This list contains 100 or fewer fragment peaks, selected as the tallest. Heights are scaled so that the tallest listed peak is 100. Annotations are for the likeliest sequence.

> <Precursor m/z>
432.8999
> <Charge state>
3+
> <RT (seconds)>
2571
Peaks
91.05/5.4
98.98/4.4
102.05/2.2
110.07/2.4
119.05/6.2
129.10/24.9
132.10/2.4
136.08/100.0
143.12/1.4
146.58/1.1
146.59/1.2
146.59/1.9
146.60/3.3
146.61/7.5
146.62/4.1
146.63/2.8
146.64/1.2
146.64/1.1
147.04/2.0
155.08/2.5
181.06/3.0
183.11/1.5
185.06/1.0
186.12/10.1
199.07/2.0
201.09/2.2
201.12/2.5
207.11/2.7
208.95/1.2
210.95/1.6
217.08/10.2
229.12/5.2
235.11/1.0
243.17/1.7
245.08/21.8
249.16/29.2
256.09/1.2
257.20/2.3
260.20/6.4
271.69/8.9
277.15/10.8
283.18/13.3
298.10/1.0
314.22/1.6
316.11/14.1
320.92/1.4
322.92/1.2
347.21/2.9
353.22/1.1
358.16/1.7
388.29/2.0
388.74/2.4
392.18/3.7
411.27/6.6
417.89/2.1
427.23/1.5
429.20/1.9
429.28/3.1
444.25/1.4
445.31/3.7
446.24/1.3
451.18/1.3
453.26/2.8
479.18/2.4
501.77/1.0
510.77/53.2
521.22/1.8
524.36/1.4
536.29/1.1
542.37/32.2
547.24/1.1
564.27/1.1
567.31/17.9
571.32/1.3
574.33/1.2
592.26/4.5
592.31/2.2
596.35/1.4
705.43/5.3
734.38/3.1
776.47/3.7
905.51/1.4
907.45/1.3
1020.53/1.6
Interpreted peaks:
  132.10 y1
  260.20 y2
  388.29 y3
  445.31 y4
  542.37 y5
  271.69 y5 2+
  705.43 y6
  353.22 y6 2+
  776.47 y7
  388.74 y7 2+
  905.51 y8
  453.26 y8 2+
  1020.53 y9
  510.77 y9 2+
  567.31 y10 2+
  277.15 b2
  392.18 b3
  521.22 b4
  592.26 b5
  243.17 y2-NH3
  444.25 y8-H2O 2+
  501.77 y9-H2O 2+
  249.16 a2
  564.27 a5
  427.23 parent-NH3 3+
  155.08 int PG
  186.12 int GK
  201.09 int EA
  201.12 int LD-CO
  207.11 int AY-CO
  217.08 int DE-CO
  229.12 int LD
  235.11 int AY
  245.08 int DE
  257.20 int KK
  283.18 int PGK
  298.10 int DEA-H2O
  314.22 int GKK
  316.11 int DEA
  358.16 int LDE
  411.27 int PGKK
  429.20 int LDEA
  446.24 int YPGK
  479.18 int DEAY
  102.05 imm E
  136.08 imm Y
Suggested sequence: YLDEAYPGKKL
Confidence in the match: high
Other possibilities: none found
Elemental formula: C61H93N13O18
Precursor mass error: +1.3 ppm
Share of listed intensity explained: 79%
Protein: Glutathione S-transferase omega-1 (GSTO1, P78417)
Residues: 92-102
Protein's organism: Homo sapiens

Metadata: In terms of species, the sample is from Homo sapiens. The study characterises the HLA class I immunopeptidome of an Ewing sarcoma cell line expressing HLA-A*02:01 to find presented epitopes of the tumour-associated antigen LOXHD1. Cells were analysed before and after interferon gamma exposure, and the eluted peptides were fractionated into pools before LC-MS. Conditions of this sample: run type: fraction series; strain: SK-N-MC expressing HLA-A*02:01; material: cells; health: Ewing sarcoma; treatment: interferon gamma; dose: 100 IU/mL; time: 24 h; extract: HLA class I peptides (bb7.2 immunoprecipitation); fraction: 6. No enzymatic digestion preceded the measurement of these peptides. Spectra from Orbitrap Fusion, fragmentation method HCD.